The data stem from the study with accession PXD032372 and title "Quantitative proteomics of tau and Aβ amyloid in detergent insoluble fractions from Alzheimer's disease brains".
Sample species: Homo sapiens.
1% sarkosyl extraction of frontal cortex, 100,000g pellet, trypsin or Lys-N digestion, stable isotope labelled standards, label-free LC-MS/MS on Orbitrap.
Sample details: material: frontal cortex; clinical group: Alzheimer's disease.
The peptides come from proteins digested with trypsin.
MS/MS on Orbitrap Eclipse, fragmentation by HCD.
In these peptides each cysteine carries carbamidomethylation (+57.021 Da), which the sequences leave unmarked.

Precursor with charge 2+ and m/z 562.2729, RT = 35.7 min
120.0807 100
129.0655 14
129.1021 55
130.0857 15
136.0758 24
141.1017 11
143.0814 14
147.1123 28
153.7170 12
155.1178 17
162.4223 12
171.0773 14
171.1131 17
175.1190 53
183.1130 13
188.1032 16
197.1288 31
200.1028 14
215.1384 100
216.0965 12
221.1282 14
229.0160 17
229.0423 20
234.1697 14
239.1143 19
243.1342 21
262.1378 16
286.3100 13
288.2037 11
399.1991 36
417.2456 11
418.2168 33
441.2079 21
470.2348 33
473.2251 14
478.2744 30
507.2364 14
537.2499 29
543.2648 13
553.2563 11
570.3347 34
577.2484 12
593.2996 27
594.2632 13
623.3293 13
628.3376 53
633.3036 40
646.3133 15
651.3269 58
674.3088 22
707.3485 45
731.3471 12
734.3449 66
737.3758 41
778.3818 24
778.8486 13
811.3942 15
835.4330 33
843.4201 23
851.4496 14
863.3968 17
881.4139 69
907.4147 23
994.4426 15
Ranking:
- EIFTYAHDK	0.99
Modifications: none | Formula: C52H74N12O16 | Error: -3.0 ppm | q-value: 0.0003 | Observed mass: 1122.531 Da | Order not fixed by the main ion series: E1-I2
Ions assigned: imm F 120.08, y1-H2O 129.10, y1-NH3 130.09, imm Y 136.08, y1 147.11, a2 215.14, b2 243.13, y2 262.14, y3 399.20, y7++ 441.21, y4 470.23, y5 633.30, b6-H2O 707.35, y6 734.34, y7-H2O 863.40, y7 881.41